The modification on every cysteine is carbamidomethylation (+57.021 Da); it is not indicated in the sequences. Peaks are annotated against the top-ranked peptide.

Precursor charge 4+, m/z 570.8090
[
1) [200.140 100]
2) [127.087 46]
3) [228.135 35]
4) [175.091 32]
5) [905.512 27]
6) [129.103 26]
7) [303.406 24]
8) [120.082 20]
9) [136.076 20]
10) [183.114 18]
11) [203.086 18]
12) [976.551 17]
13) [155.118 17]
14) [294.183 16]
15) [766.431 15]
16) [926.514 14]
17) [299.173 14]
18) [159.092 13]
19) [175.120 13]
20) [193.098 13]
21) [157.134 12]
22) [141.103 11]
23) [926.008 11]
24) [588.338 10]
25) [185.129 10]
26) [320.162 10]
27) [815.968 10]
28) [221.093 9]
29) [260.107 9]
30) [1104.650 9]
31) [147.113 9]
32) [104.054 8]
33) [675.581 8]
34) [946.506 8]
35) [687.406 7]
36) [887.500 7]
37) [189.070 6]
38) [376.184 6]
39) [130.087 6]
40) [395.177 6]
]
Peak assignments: 104.054: immonium M, 120.082: immonium F, 129.103: y1-H2O, 130.087: y1-NH3, 136.076: immonium Y, 147.113: y1, 157.134: int IA-CO, 175.091: int AM-CO, 185.129: int IA, 189.070: int MG, 193.098: int GY-CO, 200.140: a2, 203.086: int AM, 221.093: int GY, 228.135: b2, 260.107: int AMG, 294.183: y2, 299.173: b3, 320.162: int GYV, 766.431: y14^2, 815.968: y15^2, 887.500: y8-H2O, 905.512: y8, 926.008: y17^2, 926.514: y17^2 isotope, 976.551: y9, 1104.650: y10
Match: NIAMGYVAENLKAPGTKVEFK
Probability correct: 0.99
Chemical formula: C103H166N26O30S | Monoisotopic mass: 2279.1984 Da | Mass error: +3.7 ppm | Intensity explained: 72% | Bond coverage: 10 of 20 | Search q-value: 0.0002 | Observed mass: 2279.207 Da

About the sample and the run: The sample comes from Drosophila melanogaster. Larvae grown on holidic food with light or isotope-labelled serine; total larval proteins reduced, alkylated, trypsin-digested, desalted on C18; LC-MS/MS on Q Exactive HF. Protease used: trypsin. Tandem mass spectra were obtained by HCD.